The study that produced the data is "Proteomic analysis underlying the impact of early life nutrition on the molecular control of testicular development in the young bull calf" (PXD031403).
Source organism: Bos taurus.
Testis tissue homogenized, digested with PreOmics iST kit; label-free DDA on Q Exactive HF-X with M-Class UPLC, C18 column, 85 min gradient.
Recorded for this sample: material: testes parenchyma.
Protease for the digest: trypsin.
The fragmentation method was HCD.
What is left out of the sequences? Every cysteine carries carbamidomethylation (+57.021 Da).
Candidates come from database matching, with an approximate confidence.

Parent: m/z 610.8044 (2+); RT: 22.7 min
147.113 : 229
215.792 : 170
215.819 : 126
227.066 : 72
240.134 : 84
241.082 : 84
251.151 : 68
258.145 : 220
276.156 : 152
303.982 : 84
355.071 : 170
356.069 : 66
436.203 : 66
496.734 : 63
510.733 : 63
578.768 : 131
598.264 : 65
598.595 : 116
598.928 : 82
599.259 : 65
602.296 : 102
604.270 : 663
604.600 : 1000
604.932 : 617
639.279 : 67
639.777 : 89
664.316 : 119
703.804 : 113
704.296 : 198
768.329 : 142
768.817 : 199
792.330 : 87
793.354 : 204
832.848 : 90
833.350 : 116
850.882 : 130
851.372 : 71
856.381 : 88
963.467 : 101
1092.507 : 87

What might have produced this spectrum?
KEEGIIDSSDK - very high, 99%

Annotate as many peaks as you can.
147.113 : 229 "y1"
215.792 : 170 "unknown"
215.819 : 126 "unknown"
227.066 : 72 "unknown"
240.134 : 84 "b2-H2O"
241.082 : 84 "unknown"
251.151 : 68 "unknown"
258.145 : 220 "b2"
276.156 : 152 "unknown"
303.982 : 84 "unknown"
355.071 : 170 "unknown"
356.069 : 66 "unknown"
436.203 : 66 "y4"
496.734 : 63 "unknown"
510.733 : 63 "unknown"
578.768 : 131 "unknown"
598.264 : 65 "unknown"
598.595 : 116 "unknown"
598.928 : 82 "unknown"
599.259 : 65 "unknown"
602.296 : 102 "precursor-NH3²⁺"
604.270 : 663 "unknown"
604.600 : 1000 "unknown"
604.932 : 617 "unknown"
639.279 : 67 "unknown"
639.777 : 89 "unknown"
664.316 : 119 "y6"
703.804 : 113 "unknown"
704.296 : 198 "unknown"
768.329 : 142 "unknown"
768.817 : 199 "unknown"
792.330 : 87 "unknown"
793.354 : 204 "unknown"
832.848 : 90 "unknown"
833.350 : 116 "unknown"
850.882 : 130 "unknown"
851.372 : 71 "unknown"
856.381 : 88 "unknown"
963.467 : 101 "y9"
1092.507 : 87 "y10"

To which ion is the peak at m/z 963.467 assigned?
m/z 963.467 is due to y9, that is, the last 9 residues (EGIIDSSDK), charge 1+.

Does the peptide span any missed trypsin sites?
Uncut after K1; total 1.